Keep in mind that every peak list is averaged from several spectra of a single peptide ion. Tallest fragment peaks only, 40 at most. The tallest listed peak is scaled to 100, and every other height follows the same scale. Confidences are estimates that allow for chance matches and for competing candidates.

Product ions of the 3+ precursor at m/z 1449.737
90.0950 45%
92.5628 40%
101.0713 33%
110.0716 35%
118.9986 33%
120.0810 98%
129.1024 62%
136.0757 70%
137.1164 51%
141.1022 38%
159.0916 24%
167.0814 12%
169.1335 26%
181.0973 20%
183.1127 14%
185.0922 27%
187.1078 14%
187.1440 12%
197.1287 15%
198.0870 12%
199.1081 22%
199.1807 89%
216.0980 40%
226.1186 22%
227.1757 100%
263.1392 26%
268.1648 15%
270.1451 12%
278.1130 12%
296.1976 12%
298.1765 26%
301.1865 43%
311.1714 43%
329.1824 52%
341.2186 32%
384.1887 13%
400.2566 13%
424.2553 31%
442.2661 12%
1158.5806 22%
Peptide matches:
  ILIN[Deamidated]TPASQGGIGDLYNFKLAPSLTLGCGSWGGNSISENVGPK (toss-up, 40%)
  ILINTPASQGGIGDLYN[Deamidated]FKLAPSLTLGCGSWGGNSISENVGPK (long shot, 15%)
Explained peaks for the leading candidate: Imm-Q 101.07, Imm-F 120.08, y1-H2O 129.10, Imm-Y 136.08, Imm-W 159.09, a2 199.18, b2 227.18, int TPA 270.15, int PSL 298.18, y3 301.19, int PASQ 384.19, y4 400.26, y12 1158.58

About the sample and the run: The material is from Escherichia coli. Peptide fragmentation: HCD.